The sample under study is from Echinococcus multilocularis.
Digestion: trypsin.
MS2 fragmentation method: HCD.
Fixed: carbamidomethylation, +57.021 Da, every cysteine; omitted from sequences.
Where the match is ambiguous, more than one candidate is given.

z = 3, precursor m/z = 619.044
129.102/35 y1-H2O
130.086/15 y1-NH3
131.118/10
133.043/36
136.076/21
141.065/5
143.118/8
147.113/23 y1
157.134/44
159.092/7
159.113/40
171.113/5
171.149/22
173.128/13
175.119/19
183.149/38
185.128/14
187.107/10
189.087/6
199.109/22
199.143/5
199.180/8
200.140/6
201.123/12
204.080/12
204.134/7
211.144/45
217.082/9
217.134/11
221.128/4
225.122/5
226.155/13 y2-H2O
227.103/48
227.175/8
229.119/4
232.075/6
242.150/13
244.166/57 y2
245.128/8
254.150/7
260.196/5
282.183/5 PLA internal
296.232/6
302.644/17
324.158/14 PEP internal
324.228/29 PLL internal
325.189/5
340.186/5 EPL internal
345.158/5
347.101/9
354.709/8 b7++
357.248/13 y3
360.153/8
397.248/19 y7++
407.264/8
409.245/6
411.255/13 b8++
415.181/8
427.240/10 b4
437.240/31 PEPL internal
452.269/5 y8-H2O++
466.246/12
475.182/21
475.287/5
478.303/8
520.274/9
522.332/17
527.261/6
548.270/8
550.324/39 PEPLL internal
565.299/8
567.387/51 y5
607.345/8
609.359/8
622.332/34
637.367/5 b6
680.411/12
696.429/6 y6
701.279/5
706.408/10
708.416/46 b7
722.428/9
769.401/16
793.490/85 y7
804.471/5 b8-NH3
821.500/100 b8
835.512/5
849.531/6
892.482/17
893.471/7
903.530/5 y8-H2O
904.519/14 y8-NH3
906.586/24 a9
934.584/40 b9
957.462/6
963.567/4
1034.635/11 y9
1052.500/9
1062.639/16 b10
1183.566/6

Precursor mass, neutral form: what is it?
1854.110 Da; that is (m/z − 1.00728) times 3.

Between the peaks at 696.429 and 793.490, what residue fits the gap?
For a gap of 97.061, the match is proline (P), with residue mass 97.053.

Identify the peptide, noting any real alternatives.
VNGRPLALLQPEPLLPK 99%

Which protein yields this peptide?
Small ribosomal subunit protein uS9 (EmuJ_000821300, A0A068YE33), residues 401 to 417.

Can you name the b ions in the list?
b4, b6, b7, b8, b9 and b10.

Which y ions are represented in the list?
y1, y2, y3, y5, y6, y7 and y9.

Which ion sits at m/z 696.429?
m/z 696.429 = y6; the last 6 residues (EPLLPK), charge 1+.